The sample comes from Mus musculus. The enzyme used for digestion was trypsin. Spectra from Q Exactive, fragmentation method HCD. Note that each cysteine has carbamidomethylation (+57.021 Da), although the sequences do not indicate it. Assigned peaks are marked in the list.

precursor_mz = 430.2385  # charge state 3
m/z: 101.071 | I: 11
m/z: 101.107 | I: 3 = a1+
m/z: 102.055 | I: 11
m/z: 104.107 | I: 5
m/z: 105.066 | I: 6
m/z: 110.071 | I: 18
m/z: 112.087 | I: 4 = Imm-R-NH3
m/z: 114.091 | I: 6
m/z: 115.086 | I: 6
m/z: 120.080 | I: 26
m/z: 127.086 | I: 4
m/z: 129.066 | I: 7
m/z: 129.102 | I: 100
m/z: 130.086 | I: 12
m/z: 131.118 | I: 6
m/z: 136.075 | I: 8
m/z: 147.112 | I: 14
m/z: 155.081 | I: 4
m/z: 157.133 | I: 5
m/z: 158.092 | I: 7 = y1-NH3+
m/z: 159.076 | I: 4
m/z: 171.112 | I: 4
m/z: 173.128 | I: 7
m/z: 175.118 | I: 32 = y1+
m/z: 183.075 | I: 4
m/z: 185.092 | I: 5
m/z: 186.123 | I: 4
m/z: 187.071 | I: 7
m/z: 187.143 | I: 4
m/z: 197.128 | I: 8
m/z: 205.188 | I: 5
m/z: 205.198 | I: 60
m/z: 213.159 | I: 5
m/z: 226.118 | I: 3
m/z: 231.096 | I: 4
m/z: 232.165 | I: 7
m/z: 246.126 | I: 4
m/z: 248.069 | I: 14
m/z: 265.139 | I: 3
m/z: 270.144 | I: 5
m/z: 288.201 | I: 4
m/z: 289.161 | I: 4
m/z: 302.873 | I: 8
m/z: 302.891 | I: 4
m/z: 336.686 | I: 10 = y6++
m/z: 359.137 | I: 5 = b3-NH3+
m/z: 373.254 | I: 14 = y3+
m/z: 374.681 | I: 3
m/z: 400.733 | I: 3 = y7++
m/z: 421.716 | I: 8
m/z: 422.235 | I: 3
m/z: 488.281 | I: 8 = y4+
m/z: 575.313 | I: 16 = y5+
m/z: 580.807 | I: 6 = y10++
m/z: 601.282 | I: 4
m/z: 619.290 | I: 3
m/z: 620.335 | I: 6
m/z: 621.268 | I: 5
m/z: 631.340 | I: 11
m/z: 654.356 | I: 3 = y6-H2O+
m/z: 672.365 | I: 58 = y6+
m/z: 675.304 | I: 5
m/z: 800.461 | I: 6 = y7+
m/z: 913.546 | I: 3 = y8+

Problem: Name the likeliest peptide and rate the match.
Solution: {"KSCLKPSDVVR": "secure"}

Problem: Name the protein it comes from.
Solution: Sorbin and SH3 domain containing 1 (Sorbs1, A0A5F8MPJ2), residues 1046 to 1056.

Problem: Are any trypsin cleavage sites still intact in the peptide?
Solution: The peptide has 1, after K1.

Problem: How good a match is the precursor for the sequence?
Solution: The deviation from the calculated m/z of 430.2396 is -2.5 ppm.